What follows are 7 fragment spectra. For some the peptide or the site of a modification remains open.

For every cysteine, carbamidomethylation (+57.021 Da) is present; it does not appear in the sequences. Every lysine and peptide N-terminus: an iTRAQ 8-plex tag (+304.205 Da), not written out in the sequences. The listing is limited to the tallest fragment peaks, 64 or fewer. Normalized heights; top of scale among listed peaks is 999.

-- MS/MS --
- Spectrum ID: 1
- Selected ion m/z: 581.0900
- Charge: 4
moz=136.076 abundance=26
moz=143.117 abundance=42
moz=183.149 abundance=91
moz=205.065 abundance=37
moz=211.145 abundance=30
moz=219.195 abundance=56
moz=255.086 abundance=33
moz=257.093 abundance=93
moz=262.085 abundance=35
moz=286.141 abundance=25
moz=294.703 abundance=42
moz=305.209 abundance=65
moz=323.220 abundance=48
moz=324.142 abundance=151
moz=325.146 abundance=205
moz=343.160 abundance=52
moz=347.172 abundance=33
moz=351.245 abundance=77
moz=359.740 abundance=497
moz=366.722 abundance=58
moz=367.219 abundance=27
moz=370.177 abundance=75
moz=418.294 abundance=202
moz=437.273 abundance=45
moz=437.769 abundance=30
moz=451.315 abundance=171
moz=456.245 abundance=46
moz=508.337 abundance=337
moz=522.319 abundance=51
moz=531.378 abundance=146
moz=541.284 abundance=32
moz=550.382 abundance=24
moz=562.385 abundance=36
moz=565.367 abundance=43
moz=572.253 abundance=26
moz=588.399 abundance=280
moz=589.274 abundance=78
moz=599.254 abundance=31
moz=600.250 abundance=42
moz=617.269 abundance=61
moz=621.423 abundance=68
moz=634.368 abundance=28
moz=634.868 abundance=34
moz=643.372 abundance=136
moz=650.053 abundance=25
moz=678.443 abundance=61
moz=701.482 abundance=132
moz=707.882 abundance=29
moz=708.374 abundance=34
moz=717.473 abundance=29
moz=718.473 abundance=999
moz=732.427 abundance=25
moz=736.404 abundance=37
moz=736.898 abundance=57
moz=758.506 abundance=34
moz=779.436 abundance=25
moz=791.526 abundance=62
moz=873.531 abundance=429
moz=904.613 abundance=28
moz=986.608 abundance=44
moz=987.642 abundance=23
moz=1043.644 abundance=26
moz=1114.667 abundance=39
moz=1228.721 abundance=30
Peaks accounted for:
  451.315 y1 +K
  508.337 y2 +G
  621.423 y3 +I
  718.473 y4 +P
  359.740 y4^2
  418.294 b1 +I
  531.378 b2 +L
  588.399 b3 +G
  701.482 b4 +L
  758.506 b5 +G
  873.531 b6 +D
  986.608 b7 +L
  1043.644 b8 +G
  1114.667 b9 +A
  1228.721 b10 +N
  183.149 internal IP-CO
  205.065 internal GM(+15.99)
  211.145 internal IP
  262.085 internal GM(+15.99)G
  343.160 internal GLGD
  305.209 whole tag
Peptide call: ILGLGDLGANGM(+15.99)GIPIGK isolated at M+1 (prob. 80%) or ILGLGDLGAN(+0.98)GM(+15.99)GIPIGK (prob. 20%)
A deamidated peptide is hard to tell from a heavier isotope of the unmodified one.
Protein match: Malic enzyme (ME1, B7FRZ7)

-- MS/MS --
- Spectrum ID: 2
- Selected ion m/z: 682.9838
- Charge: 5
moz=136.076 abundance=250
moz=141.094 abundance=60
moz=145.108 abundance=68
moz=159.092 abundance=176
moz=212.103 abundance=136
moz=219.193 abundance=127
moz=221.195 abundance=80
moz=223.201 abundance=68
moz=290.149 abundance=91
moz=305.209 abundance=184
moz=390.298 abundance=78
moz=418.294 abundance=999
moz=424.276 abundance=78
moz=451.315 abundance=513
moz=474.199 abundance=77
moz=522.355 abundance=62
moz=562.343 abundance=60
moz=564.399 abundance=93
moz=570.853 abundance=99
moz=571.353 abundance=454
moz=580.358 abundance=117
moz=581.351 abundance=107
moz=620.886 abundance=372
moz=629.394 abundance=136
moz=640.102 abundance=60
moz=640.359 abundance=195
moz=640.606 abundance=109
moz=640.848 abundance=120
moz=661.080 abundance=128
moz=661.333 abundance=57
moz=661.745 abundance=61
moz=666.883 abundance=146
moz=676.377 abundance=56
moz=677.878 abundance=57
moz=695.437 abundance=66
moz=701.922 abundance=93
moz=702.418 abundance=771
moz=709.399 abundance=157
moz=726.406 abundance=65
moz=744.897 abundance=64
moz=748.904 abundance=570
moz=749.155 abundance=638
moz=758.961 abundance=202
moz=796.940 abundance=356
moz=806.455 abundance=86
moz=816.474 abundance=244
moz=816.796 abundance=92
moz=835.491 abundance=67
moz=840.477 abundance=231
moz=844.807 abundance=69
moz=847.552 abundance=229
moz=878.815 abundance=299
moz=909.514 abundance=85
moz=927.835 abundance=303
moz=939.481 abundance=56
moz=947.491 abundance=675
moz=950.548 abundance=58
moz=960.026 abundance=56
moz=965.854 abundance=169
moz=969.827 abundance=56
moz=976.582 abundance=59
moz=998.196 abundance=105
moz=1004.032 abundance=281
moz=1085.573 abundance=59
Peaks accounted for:
  451.315 y1 +K
  580.358 y2 +E
  709.399 y3 +E
  571.353 y4^2 +K
  620.886 y5^2 +V
  702.418 y6^2 +Y
  758.961 y7^2 +I
  816.474 y8^2 +D
  909.514 y9^2 +W
  816.796 y14^3
  840.477 y15^3 +A
  878.815 y16^3 +D
  927.835 y17^3 +F
  965.854 y18^3 +N
  998.196 y19^3 +P
  418.294 b1 +I
  629.394 b3 +PN
  666.883 b9^2
  796.940 b11^2 +PY
  947.491 b13^2 +WD
  1004.032 b14^2 +I
  1085.573 b15^2 +Y
  562.343 y2-H2O
  390.298 a1
  212.103 internal PN
  474.199 internal PNFD
  695.437 internal YVK
  136.076 Imm-Y
  159.092 Imm-W
  305.209 whole tag
Peptide call: IPNFDATRLPYWDIYVKEEK isolated at M+1 (prob. 99%)
Mods: only the fixed ones
Protein match: Uncharacterized protein (PTTT1_LOCUS48030, A0A8J9X6N0)

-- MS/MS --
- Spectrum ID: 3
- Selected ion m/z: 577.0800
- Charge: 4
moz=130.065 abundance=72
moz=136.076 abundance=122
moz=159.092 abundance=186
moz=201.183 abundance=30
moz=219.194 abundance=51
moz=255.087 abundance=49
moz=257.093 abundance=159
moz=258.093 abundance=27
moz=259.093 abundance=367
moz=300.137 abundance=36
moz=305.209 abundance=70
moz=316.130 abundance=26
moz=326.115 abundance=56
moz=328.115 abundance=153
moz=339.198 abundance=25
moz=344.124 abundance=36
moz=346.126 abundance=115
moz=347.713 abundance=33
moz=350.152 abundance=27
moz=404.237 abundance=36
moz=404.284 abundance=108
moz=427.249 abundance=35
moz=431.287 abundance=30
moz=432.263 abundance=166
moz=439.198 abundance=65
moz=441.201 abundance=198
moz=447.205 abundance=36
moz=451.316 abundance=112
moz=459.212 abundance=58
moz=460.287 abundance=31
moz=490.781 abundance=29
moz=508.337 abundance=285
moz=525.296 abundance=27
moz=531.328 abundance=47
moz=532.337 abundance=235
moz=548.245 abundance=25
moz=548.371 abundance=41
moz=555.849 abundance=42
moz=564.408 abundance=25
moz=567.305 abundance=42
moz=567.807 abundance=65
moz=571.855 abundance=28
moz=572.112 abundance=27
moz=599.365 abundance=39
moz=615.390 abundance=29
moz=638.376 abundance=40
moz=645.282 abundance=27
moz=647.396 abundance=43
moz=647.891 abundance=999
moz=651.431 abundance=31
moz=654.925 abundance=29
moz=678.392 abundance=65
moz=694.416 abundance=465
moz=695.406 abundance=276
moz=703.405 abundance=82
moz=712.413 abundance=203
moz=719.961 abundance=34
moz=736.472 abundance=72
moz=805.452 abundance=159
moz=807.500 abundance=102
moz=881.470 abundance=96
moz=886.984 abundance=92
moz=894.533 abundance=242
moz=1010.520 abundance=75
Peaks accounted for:
  460.287 y4
  531.328 y5 +A
  678.392 y6 +F
  555.849 y7^2 +K
  599.365 y8^2 +S
  647.891 y9^2 +P
  432.263 y9^3
  712.413 y10^2 +E
  805.452 y11^2 +W
  886.984 y12^2 +Y
  404.284 b1 +V
  532.337 b2 +Q
  695.406 b3 +Y
  1010.520 b5 +WE
  703.405 y10-H2O^2
  316.130 internal WE
  350.152 internal YW
  136.076 Imm-Y
  159.092 Imm-W
Peptide call: VQYWEPSKFAATLR isolated at M+1 (prob. 99%)
Mods: only the fixed ones
Protein match: Prolyl endopeptidase (PHATRDRAFT_24161, B7GEE0)

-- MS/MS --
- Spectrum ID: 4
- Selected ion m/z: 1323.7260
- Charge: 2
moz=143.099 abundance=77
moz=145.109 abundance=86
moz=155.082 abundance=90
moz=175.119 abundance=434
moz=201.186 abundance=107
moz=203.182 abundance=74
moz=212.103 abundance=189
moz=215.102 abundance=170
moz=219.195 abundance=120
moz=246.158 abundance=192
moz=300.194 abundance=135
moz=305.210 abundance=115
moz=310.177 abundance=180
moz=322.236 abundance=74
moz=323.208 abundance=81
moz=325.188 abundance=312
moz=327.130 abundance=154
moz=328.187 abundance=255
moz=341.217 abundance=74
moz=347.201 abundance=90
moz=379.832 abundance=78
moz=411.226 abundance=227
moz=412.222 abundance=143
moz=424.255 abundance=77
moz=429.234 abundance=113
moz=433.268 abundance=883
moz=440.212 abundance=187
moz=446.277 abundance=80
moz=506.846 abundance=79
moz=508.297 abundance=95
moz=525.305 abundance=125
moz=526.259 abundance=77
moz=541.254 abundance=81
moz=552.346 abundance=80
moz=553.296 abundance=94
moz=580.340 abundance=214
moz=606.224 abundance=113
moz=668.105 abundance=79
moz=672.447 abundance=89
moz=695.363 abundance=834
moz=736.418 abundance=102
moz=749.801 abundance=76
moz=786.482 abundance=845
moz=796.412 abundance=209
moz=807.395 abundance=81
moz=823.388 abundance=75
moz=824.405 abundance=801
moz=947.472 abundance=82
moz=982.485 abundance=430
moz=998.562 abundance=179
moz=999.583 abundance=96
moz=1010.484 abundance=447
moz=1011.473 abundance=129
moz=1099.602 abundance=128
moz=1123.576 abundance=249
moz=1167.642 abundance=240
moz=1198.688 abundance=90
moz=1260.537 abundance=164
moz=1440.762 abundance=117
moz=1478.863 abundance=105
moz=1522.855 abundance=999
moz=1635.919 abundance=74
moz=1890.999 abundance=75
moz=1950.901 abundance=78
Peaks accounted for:
  175.119 y1 +R
  246.158 y2 +A
  347.201 y3 +T
  446.277 y4 +V
  672.447 y6 +LL
  786.482 y7 +N
  998.562 y9 +PD
  1099.602 y10 +T
  1198.688 y11 +V
  1522.855 y14 +PNL
  1635.919 y15 +I
  433.268 b1 +Q
  580.340 b2 +F
  695.363 b3 +D
  824.405 b4 +E
  1010.484 b5 +W
  1123.576 b6 +I
  807.395 b4-NH3
  552.346 a2
  796.412 a4
  212.103 internal PN
  325.188 internal IPN
  327.130 internal PDN
  341.217 internal NLL
  424.255 internal PNLV
  440.212 internal PDNL
  525.305 internal PNLVT
  553.296 internal PDNLL
  305.210 whole tag
Peptide call: QFDEWIPNLVTPDNLLVTAR isolated at M+1 (prob. 99%)
Mods: only the fixed ones
Protein match: Uncharacterized protein (PHATRDRAFT_50026, B7GCN8)

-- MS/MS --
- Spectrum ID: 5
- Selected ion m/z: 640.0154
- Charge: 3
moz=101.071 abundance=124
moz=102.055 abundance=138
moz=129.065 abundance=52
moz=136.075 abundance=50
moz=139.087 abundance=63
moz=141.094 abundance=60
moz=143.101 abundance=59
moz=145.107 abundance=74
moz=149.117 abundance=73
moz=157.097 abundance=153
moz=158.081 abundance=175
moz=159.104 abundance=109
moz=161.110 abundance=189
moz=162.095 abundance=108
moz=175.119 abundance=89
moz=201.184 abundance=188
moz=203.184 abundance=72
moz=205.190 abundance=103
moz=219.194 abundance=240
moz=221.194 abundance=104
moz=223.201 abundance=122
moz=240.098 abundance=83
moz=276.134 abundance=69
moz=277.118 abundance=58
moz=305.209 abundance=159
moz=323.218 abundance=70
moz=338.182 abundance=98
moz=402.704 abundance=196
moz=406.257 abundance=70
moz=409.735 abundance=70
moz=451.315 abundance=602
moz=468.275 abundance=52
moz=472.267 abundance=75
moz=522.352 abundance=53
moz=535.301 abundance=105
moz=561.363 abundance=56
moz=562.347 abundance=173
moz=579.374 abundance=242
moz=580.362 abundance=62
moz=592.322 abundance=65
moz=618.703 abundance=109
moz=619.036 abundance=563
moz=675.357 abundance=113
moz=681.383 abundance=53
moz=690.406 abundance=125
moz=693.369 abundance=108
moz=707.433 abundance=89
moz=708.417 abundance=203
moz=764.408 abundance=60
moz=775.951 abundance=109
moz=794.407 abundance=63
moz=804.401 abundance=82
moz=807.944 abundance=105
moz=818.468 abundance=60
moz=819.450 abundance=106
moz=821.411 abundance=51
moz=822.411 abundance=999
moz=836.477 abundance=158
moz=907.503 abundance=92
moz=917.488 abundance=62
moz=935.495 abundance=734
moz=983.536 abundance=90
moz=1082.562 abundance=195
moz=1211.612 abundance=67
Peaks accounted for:
  451.315 y1 +K
  579.374 y2 +Q
  708.417 y3 +Q(+0.98)
  836.477 y4 +Q
  983.536 y5 +F
  406.257 b1 +T
  535.301 b2 +E
  592.322 b3 +G
  693.369 b4 +T
  822.411 b5 +E
  935.495 b6 +L
  1082.562 b7 +F
  561.363 y2-H2O
  562.347 y2-NH3
  690.406 y3-H2O
  818.468 y4-H2O
  819.450 y4-NH3
  675.357 b4-H2O
  804.401 b5-H2O
  917.488 b6-H2O
  907.503 a6
  276.134 internal FQ
  101.071 Imm-Q
  102.055 Imm-E
  305.209 whole tag
Peptide call: TEGTELFQQ(+0.98)QK (prob. 55%) or TEGTELFQ(+0.98)QQK (prob. 40%)
The site of the modification is ambiguous.
Protein match: peptidylprolyl isomerase (PTTT1_LOCUS36602, A0A8J9X4R7)

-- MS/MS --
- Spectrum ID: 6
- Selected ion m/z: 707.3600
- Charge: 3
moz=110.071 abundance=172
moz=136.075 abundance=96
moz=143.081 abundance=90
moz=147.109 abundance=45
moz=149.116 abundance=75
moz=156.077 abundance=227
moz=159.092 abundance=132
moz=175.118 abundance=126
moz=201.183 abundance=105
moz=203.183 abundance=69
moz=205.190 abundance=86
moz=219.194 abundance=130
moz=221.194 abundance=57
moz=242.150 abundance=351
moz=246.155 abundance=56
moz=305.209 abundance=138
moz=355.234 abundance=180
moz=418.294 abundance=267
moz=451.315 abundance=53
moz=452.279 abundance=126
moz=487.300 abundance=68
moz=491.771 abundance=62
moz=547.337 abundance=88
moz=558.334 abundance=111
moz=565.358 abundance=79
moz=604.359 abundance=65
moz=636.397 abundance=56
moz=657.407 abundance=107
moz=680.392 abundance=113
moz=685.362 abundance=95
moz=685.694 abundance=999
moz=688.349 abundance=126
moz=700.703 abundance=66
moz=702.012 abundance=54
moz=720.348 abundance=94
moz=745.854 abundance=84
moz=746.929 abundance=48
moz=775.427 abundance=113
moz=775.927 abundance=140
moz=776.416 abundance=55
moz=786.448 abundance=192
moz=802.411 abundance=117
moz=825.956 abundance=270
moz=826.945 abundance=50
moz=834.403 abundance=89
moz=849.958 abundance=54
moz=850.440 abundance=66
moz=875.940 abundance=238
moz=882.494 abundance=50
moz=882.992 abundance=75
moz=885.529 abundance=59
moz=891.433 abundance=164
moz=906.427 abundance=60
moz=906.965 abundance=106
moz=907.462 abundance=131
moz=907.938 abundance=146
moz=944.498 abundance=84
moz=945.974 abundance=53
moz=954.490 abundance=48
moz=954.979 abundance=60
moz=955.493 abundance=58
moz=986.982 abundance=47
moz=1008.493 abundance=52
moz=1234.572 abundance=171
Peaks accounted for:
  175.118 y1 +R
  246.155 y2 +A
  487.300 y4 +LQ
  558.334 y5 +A
  657.407 y6 +V
  786.448 y7 +E
  885.529 y8 +V
  418.294 b1 +L
  604.359 b3 +GE
  776.416 b5 +GD
  891.433 b6 +D
  1234.572 b9 +LDD
  491.771 y9-H2O^2
Peptide call: LGEGDDLDDVEVALQAR isolated at M+1 (prob. 99%)
Mods: only the fixed ones
Protein match: Nucleoprotein TPR/MLP1 domain-containing protein (PHATRDRAFT_35556, B7FZR5)

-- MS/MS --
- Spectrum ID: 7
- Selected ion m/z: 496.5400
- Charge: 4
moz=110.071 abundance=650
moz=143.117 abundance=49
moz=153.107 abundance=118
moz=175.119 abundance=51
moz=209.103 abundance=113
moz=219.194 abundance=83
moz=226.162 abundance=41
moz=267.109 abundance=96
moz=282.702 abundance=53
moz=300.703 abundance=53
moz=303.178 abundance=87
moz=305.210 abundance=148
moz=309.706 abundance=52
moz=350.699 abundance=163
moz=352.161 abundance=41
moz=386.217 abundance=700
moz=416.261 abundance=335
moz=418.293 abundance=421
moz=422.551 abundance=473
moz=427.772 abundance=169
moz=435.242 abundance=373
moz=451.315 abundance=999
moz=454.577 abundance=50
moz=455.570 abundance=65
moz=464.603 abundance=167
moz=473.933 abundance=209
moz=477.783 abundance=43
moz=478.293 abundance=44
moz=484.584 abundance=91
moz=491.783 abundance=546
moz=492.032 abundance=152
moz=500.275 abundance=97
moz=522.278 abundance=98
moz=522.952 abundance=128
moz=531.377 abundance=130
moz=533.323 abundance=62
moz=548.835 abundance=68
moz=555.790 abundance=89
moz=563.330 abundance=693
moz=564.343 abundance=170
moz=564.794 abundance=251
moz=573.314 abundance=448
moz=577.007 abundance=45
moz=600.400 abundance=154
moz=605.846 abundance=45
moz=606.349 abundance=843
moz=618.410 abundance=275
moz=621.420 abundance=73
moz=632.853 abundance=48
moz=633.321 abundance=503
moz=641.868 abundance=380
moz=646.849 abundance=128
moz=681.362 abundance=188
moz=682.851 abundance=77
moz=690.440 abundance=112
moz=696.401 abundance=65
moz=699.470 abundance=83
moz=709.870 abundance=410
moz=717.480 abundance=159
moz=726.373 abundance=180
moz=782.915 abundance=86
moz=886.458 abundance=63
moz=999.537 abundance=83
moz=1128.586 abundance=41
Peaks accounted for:
  175.119 y1 +R
  303.178 y2 +Q
  416.261 y3 +L
  563.330 y4 +F
  350.699 y5^2 +H
  386.217 y6^2 +A
  886.458 y7 +D
  999.537 y8 +I
  500.275 y8^2
  1128.586 y9 +E
  564.794 y9^2
  633.321 y10^2 +H
  422.551 y10^3
  682.851 y11^2 +V
  455.570 y11^3
  726.373 y12^2 +S
  484.584 y12^3
  782.915 y13^2 +L
  522.278 y13^3
  418.293 b1 +I
  531.377 b2 +L
  618.410 b3 +S
  717.480 b4 +V
  427.772 b5^2 +H
  548.835 b7^2 +EI
  606.349 b8^2 +D
  641.868 b9^2 +A
  473.933 b10^3 +H
  522.952 b11^3 +F
  555.790 y9-H2O^2
  600.400 b3-H2O
  699.470 b4-H2O
  632.853 b9-H2O^2
  491.783 parent-H2O^4
  492.032 parent-NH3^4
  209.103 internal AH
  267.109 internal HE
  110.071 Imm-H
  305.210 whole tag
Peptide call: ILSVHEIDAHFLQR isolated at M+1 (prob. 99%)
Mods: only the fixed ones
Protein match: RNA helicase (PHATRDRAFT_21388, B7G2L8)

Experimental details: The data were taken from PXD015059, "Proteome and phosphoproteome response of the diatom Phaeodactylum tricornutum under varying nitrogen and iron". The sample under study is from Phaeodactylum tricornutum. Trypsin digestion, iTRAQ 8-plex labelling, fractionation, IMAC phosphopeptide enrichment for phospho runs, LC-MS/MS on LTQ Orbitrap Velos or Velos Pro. Cleaved with trypsin. The mass spectrometer used for acquisition was LTQ Orbitrap Velos.